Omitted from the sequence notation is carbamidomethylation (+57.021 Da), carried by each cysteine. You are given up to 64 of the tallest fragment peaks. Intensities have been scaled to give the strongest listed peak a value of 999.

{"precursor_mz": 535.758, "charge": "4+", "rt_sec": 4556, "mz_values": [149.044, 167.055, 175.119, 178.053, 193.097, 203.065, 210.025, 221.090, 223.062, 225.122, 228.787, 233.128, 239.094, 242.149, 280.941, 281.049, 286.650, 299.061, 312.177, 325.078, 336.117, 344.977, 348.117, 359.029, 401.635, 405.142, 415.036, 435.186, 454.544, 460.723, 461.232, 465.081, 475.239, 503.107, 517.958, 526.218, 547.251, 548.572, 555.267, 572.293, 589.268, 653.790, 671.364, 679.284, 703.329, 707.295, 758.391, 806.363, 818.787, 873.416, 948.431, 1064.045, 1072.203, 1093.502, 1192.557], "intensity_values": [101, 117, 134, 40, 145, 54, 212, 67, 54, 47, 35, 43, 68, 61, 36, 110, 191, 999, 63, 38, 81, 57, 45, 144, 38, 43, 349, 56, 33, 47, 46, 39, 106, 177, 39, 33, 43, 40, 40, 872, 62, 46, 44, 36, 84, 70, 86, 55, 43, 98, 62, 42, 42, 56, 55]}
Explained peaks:
175.119  y(1)
225.122  b(2)-NH3
242.149  b(2)
286.650  y(4)^2+
312.177  y(2)
336.117  int. DGY
435.186  int. DGYV
475.239  y(3)
547.251  y(9)^2+
555.267  y(4)-NH3
572.293  y(4)
671.364  y(5)
758.391  y(6)
873.416  y(7)
948.431  b(9)
1093.502  y(9)
Peptide call: IQGKADDGYVGYDSVPYHR
How sure: confident
Chemical formula: C95H138N26O31 | Calculated monoisotopic mass: 2139.0021 Da | Explained intensity: 35% | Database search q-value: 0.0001 | Measured neutral mass: 2139.003 Da | Order not fixed by the main ion series: I1-Q2, G3-Y9, G11-Y12

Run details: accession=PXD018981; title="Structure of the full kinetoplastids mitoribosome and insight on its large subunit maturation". Species in the dataset: Leishmania tarentolae and Trypanosoma cruzi cruzi. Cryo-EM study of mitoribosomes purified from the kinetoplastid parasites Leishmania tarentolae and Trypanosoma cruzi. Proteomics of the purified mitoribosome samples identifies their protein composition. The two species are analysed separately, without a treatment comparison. Proteins precipitated in cold ammonium acetate/methanol, digested with trypsin, analysed by nanoLC-MS/MS on a Q Exactive Plus with EASY-nanoLC 1000, label-free. The protease here was trypsin.